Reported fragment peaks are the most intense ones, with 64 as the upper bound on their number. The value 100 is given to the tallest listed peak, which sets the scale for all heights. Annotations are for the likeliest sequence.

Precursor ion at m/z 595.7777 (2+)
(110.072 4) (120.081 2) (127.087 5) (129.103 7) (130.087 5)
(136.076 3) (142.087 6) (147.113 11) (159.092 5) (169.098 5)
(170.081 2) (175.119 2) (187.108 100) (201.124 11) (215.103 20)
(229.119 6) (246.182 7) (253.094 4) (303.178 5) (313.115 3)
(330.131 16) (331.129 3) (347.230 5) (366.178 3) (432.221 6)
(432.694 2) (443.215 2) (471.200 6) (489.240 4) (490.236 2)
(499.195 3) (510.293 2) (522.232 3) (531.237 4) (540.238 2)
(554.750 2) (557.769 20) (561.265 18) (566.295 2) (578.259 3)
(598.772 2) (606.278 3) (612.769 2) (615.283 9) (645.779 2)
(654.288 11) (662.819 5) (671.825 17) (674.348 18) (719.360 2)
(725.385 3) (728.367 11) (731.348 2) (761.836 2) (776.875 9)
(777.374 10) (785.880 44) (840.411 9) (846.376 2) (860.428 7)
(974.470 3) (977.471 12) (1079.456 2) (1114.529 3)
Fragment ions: 175.119: y(1), 303.178: y(2), 432.221: y(3), 561.265: y(4), 674.348: y(5), 860.428: y(6), 974.470: y(7), 331.129: b(3), 313.115: b(3)-H2O, 499.195: b(4)-H2O, 159.092: immonium W
Best hit: ESNWLEEQR
Est. probability: 0.90
Modifications: none | Theoretical neutral mass: 1189.5364 Da | Share of listed intensity explained: 14% | Observed mass: 1189.541 Da | Stretches of unproven order: E1-S2

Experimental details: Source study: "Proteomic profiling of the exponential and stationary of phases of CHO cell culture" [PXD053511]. The sample was sourced from Cricetulus griseus. Experimental condition: strain: CHO-K1GS (non-antibody producing); material: cell pellet; medium: CD FortiCHO with 4 mM L-glutamine; treatment: cycloheximide before harvest; dose: 100 µg/ml for 5 min; time: 96 h (exponential phase). Digestion of the proteins employed trypsin. Tandem mass spectra were obtained on Orbitrap Eclipse by means of HCD fragmentation.